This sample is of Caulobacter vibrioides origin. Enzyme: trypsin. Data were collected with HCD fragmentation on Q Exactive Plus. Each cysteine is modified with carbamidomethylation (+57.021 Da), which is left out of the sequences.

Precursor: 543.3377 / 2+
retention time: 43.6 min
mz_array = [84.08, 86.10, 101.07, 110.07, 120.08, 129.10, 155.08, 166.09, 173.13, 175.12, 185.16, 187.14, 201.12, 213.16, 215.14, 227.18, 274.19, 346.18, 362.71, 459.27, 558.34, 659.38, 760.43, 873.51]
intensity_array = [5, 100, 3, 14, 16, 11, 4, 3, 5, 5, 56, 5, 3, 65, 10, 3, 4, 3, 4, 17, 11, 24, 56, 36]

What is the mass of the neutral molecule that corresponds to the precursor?
Using (m/z − 1.00728) × 2, the mass is 1084.661 Da.

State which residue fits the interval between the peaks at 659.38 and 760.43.
Delta = 101.05; match: threonine (T) (residue mass 101.05).

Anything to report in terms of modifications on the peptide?
No, none.

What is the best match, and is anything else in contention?
#1 VLITTVLNGR (99%)

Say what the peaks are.
86.10 (L/I immonium) | 173.13 (TV-CO internal) | 175.12 (y1) | 185.16 (a2) | 187.14 (IT-CO internal) | 201.12 (TV internal) | 213.16 (b2) | 215.14 (IT internal) | 227.18 (LI internal) | 346.18 (y3) | 459.27 (y4) | 558.34 (y5) | 659.38 (y6) | 760.43 (y7) | 873.51 (y8)

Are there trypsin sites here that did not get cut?
Zero missed sites.

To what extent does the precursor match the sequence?
The mass error is +0.4 ppm, as the calculated m/z is 543.3375.